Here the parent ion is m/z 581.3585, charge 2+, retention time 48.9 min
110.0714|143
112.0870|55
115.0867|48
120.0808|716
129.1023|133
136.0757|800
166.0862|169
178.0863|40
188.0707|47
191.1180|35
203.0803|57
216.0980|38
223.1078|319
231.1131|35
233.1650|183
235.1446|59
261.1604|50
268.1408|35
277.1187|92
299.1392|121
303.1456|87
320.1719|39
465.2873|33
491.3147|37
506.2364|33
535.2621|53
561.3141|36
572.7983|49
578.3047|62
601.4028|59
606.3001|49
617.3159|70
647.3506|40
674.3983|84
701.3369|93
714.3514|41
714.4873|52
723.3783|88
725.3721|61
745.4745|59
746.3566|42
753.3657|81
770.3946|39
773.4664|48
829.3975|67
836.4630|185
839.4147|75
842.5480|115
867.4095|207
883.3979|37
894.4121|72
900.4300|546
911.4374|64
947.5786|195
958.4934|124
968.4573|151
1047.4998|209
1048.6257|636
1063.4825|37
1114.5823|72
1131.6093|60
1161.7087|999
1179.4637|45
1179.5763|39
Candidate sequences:
  YRQLLVRTL, firm, 99%
Monoisotopic mass: 1160.7030 Da
Precursor mass error: -0.5 ppm
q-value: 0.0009
Species: Homo sapiens
Precursor neutral mass: 1160.702 Da
Stretches of unproven order: Y1-R2, T8-L9
Fragment matches:
110.0714|143 "?"
112.0870|55 "R-17 immonium"
115.0867|48 "?"
120.0808|716 "?"
129.1023|133 "?"
136.0757|800 "Y immonium"
166.0862|169 "?"
178.0863|40 "?"
188.0707|47 "?"
191.1180|35 "?"
203.0803|57 "?"
216.0980|38 "?"
223.1078|319 "?"
231.1131|35 "?"
233.1650|183 "?"
235.1446|59 "?"
261.1604|50 "?"
268.1408|35 "?"
277.1187|92 "?"
299.1392|121 "?"
303.1456|87 "b2-17"
320.1719|39 "b2"
465.2873|33 "b7(2+)"
491.3147|37 "y8-17(2+)"
506.2364|33 "?"
535.2621|53 "?"
561.3141|36 "b4"
572.7983|49 "?"
578.3047|62 "?"
601.4028|59 "y5"
606.3001|49 "?"
617.3159|70 "?"
647.3506|40 "?"
674.3983|84 "b5"
701.3369|93 "?"
714.3514|41 "?"
714.4873|52 "y6"
723.3783|88 "?"
725.3721|61 "?"
745.4745|59 "a6"
746.3566|42 "?"
753.3657|81 "?"
770.3946|39 "?"
773.4664|48 "b6"
829.3975|67 "?"
836.4630|185 "?"
839.4147|75 "?"
842.5480|115 "y7"
867.4095|207 "?"
883.3979|37 "?"
894.4121|72 "?"
900.4300|546 "?"
911.4374|64 "?"
947.5786|195 "?"
958.4934|124 "?"
968.4573|151 "?"
1047.4998|209 "?"
1048.6257|636 "?"
1063.4825|37 "?"
1114.5823|72 "?"
1131.6093|60 "?"
1161.7087|999 "prec"
1179.4637|45 "?"
1179.5763|39 "?"
Probable second peptide in the scan: SYQRAFNEF [z=2] - y1 166.0862, b4 535.2621, b5 606.3001, b6 753.3657, b7 867.4095, y7 911.4374

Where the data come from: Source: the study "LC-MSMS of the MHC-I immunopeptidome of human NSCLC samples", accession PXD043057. The sample was obtained from Homo sapiens. The sample: material: lung tumor tissue; clinical group: non-small cell lung carcinoma; extract: MHC class I immunoprecipitation (W6/32), eluted peptides. The experiment did not involve protease digestion of the sample. Data acquired on orbitrap.